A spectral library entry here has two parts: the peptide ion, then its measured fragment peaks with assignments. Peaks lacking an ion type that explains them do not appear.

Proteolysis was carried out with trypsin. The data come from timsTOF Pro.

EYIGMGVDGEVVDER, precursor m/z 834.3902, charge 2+
265.120 29 a2
286.149 20 y2-H2O
304.159 41 y2
463.216 26 b4
500.233 67 y9-H2O++
603.270 22 y11++
651.282 23 b6
803.390 58 y7
918.413 99 y8
1017.484 41 y9
1074.498 78 y10
1205.530 26 y11
1262.573 100 y12
Reliability: 90%